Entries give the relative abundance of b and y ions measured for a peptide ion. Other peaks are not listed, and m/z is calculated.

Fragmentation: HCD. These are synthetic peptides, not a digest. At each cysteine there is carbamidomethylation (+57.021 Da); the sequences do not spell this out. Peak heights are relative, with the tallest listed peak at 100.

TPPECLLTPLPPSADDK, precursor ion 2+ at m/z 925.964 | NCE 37
147.1128 5 y1
199.1077 11 b2
262.1397 9 y2
296.1605 3 b3
377.1667 4 y3
425.2031 1 b4
448.2038 4 y4
470.2427 1 y9(2+)
535.2358 6 y5
632.2886 18 y6
698.3178 3 b6
729.3414 100 y7
811.4019 7 b7
842.4254 3 y8
875.4400 1 y16(2+)
912.4495 1 b8
939.4782 11 y9
1040.5259 6 y10
1153.6100 2 y11
1652.8199 1 y15

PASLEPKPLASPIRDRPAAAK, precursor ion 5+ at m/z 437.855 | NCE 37
147.1128 17 y1
169.0972 33 b2
218.1499 8 y2
256.1292 55 b3
289.1870 4 y3
307.1927 2 y6(2+)
369.2133 18 b4
418.2422 6 y12(3+)
455.9369 8 y13(3+)
457.2769 10 y5
467.2738 2 b9(2+)
488.2878 17 y14(3+)
498.2558 14 b5
530.9861 2 y15(3+)
547.8251 14 y10(2+)
591.3411 19 y11(2+)
606.3513 2 y17(3+)
609.3476 11 b17(3+)
613.3780 12 y6
626.8597 100 y12(2+)
683.4017 96 y13(2+)
723.4036 22 b7
728.4050 5 y7
729.4274 2 b14(2+)
731.9281 95 y14(2+)
795.9756 7 y15(2+)
844.5020 12 y16(2+)
909.0233 1 y17(2+)

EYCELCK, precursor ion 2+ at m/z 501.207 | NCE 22
147.1128 33 y1
293.1132 11 b2
307.1435 64 y2
355.1540 84 y5(2+)
420.2275 63 y3
436.6857 12 y6(2+)
453.1439 3 b3
549.2701 95 y4
582.1865 1 b4
695.2705 2 b5
709.3008 100 y5
855.3011 2 b6
872.3641 4 y6

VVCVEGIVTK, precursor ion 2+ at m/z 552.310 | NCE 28
147.1128 3 y1
199.1441 26 b2
248.1605 7 y2
347.2289 7 y3
359.1747 15 b3
453.2417 27 y8(2+)
458.2432 1 b4
460.3130 1 y4
502.7759 8 y9(2+)
517.3344 13 y5
587.2858 1 b5
644.3073 1 b6
646.3770 31 y6
745.4454 34 y7
757.3913 1 b7
905.4761 100 y8
1004.5445 7 y9

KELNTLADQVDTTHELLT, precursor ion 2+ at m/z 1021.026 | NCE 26
233.1496 2 y2
258.1448 3 b2
371.2289 7 b3
475.2762 2 y4
485.2718 3 b4
586.3195 6 b5
612.3351 10 y5
699.4036 13 b6
713.3828 3 y6
770.4407 12 b7
783.8915 15 b14(2+)
814.4305 7 y7
848.4128 81 b15(2+)
885.4677 15 b8
892.4573 1 y16(2+)
904.9549 100 b16(2+)
929.4575 8 y8
961.4969 98 b17(2+)
1013.5262 8 b9
1028.5259 4 y9
1112.5946 7 b10
1156.5845 5 y10
1227.6216 6 b11
1271.6113 5 y11
1328.6692 1 b12
1342.6486 5 y12
1429.7169 1 b13

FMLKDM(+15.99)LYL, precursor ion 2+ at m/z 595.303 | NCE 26
132.1019 17 y1
279.1162 23 b2
295.1652 35 y2
391.6824 7 b6(2+)
392.2002 4 b3
448.2245 18 b7(2+)
520.2952 1 b4
529.7561 6 b8(2+)
635.3221 2 b5
782.3575 20 b6
798.4066 12 y6
895.4416 100 b7
911.4907 46 y7
1042.5311 9 y8
1058.5049 22 b8

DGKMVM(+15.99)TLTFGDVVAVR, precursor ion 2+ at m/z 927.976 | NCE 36
175.1190 66 y1
301.1506 63 b3
432.1911 100 b4
531.2595 22 b5
543.3613 89 y5
715.4097 18 y7
862.4781 35 y8
963.5258 82 y9
1076.6099 60 y10
1177.6576 74 y11

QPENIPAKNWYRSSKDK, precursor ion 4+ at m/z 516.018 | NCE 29
147.1128 22 y1
262.1397 5 y2
437.8983 2 y10(3+)
442.2352 4 y7(2+)
461.5774 4 y11(3+)
469.2041 1 b4
493.9283 100 y12(3+)
496.7616 1 b9(2+)
531.6230 21 y13(3+)
535.2749 9 y8(2+)
557.9461 2 b14(3+)
569.6373 18 y14(3+)
582.2882 2 b5
592.2964 18 y9(2+)
600.6444 9 b15(3+)
612.6515 28 y15(3+)
638.9868 19 b16(3+)
645.0024 9 y16(3+)
656.3439 14 y10(2+)
691.8624 20 y11(2+)
740.3888 76 y12(2+)
836.4155 2 b14(2+)
918.4736 3 y15(2+)

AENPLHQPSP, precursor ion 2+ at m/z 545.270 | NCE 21
116.0706 71 y1
201.0870 35 b2
283.1401 12 y5(2+)
315.1299 21 b3
445.2299 41 y8(2+)
487.7382 87 b9(2+)
565.2729 13 y5
775.4097 46 y7
790.3842 17 b7
889.4526 38 y8
974.4690 100 b9

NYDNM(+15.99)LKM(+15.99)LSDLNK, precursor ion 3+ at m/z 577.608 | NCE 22
147.1128 3 y1
261.1557 2 y2
278.1135 12 b2
374.2398 2 y3
393.1405 1 b3
418.7128 2 y7(2+)
448.2025 1 b7(2+)
482.7602 3 y8(2+)
489.2667 3 y4
539.3022 2 y9(2+)
576.2988 10 y5
578.2623 100 b9(2+)
612.8199 1 y10(2+)
621.7783 1 b10(2+)
669.8414 14 y11(2+)
679.2917 2 b11(2+)
689.3828 4 y6
727.3549 81 y12(2+)
808.8866 14 y13(2+)
836.4182 4 y7
895.3978 1 b7

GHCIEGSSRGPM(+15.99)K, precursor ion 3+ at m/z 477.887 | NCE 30
147.1128 11 y1
178.0628 27 b3(2+)
195.0876 100 b2
355.1183 23 b3
418.2082 13 y8(2+)
468.2024 3 b4
482.7295 12 y9(2+)
521.2302 11 b10(2+)
539.2715 23 y10(2+)
569.7565 3 b11(2+)
597.2449 3 b5
619.2868 76 y11(2+)
643.2742 9 b12(2+)
835.4091 17 y8
964.4517 23 y9